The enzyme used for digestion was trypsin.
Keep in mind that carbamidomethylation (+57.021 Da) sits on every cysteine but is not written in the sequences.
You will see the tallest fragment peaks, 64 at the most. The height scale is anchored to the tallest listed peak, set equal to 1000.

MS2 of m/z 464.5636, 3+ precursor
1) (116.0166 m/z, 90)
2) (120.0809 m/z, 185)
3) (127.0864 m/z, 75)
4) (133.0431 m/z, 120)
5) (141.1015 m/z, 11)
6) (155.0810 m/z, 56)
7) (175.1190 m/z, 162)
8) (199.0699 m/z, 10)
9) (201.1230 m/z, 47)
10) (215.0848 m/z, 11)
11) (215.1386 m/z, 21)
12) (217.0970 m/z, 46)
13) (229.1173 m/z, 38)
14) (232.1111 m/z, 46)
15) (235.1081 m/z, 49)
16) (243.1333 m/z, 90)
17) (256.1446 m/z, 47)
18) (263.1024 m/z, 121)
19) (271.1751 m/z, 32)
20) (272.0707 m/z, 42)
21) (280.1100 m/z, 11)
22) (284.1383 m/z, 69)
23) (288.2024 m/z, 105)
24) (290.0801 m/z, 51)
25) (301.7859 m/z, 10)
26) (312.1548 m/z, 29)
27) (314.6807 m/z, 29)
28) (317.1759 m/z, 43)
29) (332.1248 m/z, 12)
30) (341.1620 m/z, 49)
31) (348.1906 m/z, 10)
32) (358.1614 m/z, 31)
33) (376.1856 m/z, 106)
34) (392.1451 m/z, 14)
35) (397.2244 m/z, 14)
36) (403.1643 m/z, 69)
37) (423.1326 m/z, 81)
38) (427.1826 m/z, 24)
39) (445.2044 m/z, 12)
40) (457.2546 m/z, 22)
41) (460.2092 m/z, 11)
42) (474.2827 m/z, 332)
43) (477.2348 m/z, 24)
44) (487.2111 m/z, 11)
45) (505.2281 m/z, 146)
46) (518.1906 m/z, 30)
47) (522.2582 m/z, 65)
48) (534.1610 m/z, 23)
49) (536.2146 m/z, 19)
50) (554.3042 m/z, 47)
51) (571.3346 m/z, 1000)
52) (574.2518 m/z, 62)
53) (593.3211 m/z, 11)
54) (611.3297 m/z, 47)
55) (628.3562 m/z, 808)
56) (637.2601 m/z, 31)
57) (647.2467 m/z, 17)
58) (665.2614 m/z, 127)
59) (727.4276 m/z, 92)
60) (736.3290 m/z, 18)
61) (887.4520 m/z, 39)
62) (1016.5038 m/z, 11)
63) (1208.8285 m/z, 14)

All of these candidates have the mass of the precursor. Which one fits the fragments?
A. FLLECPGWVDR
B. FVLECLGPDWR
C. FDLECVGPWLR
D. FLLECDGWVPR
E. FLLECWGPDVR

(C)

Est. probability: 99%
Peak assignments: {"imm F": 120.0809, "internal-GP-CO": 127.0864, "imm C(cam)": 133.0431, "internal-GP": 155.0810, "y1+": 175.1190, "internal-DL-CO": 201.1230, "internal-LE-CO": 215.1386, "internal-DL": 229.1173, "a2+": 235.1081, "internal-LE": 243.1333, "internal-PW-CO": 256.1446, "b2+": 263.1024, "y2-NH3+": 271.1751, "internal-EC-H2O": 272.0707, "internal-PW": 284.1383, "y2+": 288.2024, "internal-EC": 290.0801, "y5++": 314.6807, "internal-GPW": 341.1620, "a3+": 348.1906, "internal-DLE": 358.1614, "b3+": 376.1856, "internal-PWL": 397.2244, "internal-LEC": 403.1643, "y3-NH3+": 457.2546, "y3+": 474.2827, "a4+": 477.2348, "b4+": 505.2281, "internal-DLEC": 518.1906, "y4-NH3+": 554.3042, "y4+": 571.3346, "y5-NH3+": 611.3297, "y5+": 628.3562, "a5+": 637.2601, "b5-H2O+": 647.2467, "b5+": 665.2614, "y6+": 727.4276, "y7+": 887.4520, "y8+": 1016.5038}